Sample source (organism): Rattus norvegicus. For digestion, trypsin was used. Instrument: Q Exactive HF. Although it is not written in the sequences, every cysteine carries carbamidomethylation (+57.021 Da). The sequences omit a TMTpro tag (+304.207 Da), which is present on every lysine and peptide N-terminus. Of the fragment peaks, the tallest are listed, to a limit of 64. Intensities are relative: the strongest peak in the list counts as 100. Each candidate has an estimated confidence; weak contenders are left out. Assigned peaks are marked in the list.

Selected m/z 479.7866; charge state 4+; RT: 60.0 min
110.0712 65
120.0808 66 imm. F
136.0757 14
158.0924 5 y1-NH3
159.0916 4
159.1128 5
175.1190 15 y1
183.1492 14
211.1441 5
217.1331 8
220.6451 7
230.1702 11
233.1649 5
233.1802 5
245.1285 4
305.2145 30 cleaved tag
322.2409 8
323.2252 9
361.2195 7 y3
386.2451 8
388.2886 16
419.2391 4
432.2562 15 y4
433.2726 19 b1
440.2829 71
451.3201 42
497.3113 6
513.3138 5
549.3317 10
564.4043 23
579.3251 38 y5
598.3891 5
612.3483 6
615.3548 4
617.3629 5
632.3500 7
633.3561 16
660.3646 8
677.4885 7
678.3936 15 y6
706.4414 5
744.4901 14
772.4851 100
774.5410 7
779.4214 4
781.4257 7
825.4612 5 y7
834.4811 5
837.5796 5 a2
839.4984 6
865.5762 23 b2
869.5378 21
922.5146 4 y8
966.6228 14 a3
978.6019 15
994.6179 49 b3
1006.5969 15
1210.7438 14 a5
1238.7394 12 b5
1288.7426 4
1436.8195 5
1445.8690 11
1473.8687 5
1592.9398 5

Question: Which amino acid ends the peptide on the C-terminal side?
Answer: R, arginine.

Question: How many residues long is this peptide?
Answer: It contains 11 residues.

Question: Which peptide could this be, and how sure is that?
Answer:
1. QKEPFVFASVR (0.99)

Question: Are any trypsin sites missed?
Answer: Yes; the enzyme missed 1, after K2.

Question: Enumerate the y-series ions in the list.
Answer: y1, y3, y4, y5, y6, y7 and y8.

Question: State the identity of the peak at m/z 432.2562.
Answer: The ion observed at m/z 432.2562 is y4. It represents the last 4 residues (ASVR), charge 1+.

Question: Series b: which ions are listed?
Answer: b1, b2, b3 and b5.